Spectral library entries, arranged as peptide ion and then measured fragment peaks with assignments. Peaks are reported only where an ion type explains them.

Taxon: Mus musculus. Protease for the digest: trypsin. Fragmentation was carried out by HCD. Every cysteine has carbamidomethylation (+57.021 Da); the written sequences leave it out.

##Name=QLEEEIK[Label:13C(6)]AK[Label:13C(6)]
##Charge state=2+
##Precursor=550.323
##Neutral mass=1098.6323
	135.122  999 "y1-H2O"
	541.318  525 "parent-H2O++"
	153.133  376 "y1"
	224.170  357 "y2"
	214.155  330 "a2"
	858.496  303 "y7"
	102.055  282 "immonium E"
	358.285  249 "y3"
	136.106  218 "y1-NH3"
	729.454  196 "y6"
	225.123  184 "b2-NH3"
	611.266  165 "b5-H2O"
	471.369  161 "y4"
	600.412  145 "y5"
	224.139  145 "b2-H2O"
	420.746  143 "y7-H2O++"
	101.071  133 "a1"
	354.165  124 "b3-NH3"
	724.350  105 "b6-H2O"
	388.135  98 "internal-EEE"
	206.159  87 "y2-H2O"
	242.150  87 "b2"
	483.206  87 "b4-NH3"
	840.486  86 "y7-H2O"
	340.275  74 "y3-H2O"
	370.124  68 "internal-EEE-H2O"
	353.182  65 "b3-H2O"
	971.579  61 "y8"
	465.255  58 "b8-H2O++"
	482.225  45 "b4-H2O"
	582.400  44 "y5-H2O"
	711.442  44 "y6-H2O"
	356.225  44 "y6-H2O++"
$$$$
Confidence in the match: 0.99

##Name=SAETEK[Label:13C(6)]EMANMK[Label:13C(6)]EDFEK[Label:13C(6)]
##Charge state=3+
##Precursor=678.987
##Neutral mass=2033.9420
	131.081  999 "a2"
	135.122  884 "y1-H2O"
	159.076  704 "b2"
	153.132  517 "y1"
	136.106  338 "y1-NH3"
	673.313  283 "y5"
	120.081  241 "immonium F"
	874.417  240 "y14++"
	807.428  215 "y6"
	102.055  197 "immonium E"
	429.243  196 "y3"
	759.374  167 "y12++"
	288.118  154 "b3"
	938.941  135 "y15++"
	104.053  133 "immonium M"
	282.175  115 "y2"
	264.164  115 "y2-H2O"
	1052.506  108 "y8"
	655.301  101 "y5-H2O"
	1123.543  100 "y9"
	803.856  90 "b14++"
	823.898  89 "y13++"
	781.367  88 "b7"
	544.269  84 "y4"
	1254.592  83 "y10"
	692.318  82 "y11++"
	929.935  82 "y15-H2O++"
	650.308  67 "y16+++ iso1"
	938.462  50 "y7"
	626.295  47 "y15+++"
	526.759  45 "y8++"
	683.308  43 "y11-H2O++"
	562.279  41 "y9++"
	649.975  38 "y16+++"
	466.241  37 "internal-K[Label:13C(6)]EMA"
	1383.616  35 "y11"
	365.212  33 "internal-TEK[Label:13C(6)]"
	672.984  33 "parent-H2O+++"
	469.738  32 "y7++"
	983.449  31 "b9"
$$$$
Confidence in the match: 0.99